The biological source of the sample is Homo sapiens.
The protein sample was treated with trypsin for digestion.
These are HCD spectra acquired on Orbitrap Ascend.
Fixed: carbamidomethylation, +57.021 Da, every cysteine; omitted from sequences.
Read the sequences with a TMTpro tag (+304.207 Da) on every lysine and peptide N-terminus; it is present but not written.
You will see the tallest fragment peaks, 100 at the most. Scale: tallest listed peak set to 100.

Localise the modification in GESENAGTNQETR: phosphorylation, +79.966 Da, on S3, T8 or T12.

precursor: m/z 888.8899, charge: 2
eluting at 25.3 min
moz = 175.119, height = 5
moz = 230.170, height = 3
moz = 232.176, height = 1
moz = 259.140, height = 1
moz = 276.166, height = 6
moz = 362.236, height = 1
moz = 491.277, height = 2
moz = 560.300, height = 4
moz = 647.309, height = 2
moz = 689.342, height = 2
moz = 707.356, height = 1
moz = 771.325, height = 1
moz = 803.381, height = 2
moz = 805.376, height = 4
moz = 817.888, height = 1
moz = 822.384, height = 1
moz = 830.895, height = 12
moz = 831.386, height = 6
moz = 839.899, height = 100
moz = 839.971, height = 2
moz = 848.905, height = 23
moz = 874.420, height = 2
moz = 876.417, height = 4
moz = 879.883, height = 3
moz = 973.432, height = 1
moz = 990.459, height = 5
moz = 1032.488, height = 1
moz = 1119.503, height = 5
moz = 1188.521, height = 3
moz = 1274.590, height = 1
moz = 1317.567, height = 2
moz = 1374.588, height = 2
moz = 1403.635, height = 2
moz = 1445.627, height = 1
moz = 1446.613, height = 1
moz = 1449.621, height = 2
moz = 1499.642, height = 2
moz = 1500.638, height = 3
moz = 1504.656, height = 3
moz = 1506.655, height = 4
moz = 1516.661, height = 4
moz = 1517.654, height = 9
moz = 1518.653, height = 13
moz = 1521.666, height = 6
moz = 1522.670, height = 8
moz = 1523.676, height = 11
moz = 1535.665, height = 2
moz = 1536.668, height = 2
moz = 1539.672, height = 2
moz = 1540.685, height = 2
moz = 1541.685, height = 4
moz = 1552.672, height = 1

The site is S3: GES(+79.97)ENAGTNQETR. S3, not T8, is consistent with y8 at 876.417, y9 at 990.459 and y10 at 1119.503. Ion evidence (y2 at 276.166, y9 at 990.459 and y10 at 1119.503) fits S3, not T12.

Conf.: very strong
Fragment annotation:
- 175.12: y1
- 259.14: y2-17
- 276.17: y2
- 362.24: b1
- 491.28: b2
- 560.30: b3-98
- 647.31: y5
- 689.34: b4-98
- 803.38: b5-98
- 805.38: y7
- 839.90: precursor-98(2+)
- 874.42: b6-98
- 876.42: y8
- 879.88: precursor-18(2+)
- 973.43: y9-17
- 990.46: y9
- 1032.49: b8-98
- 1119.50: y10
- 1188.52: y11-98
- 1274.59: b10-98
- 1317.57: y12-98
- 1403.64: b11-98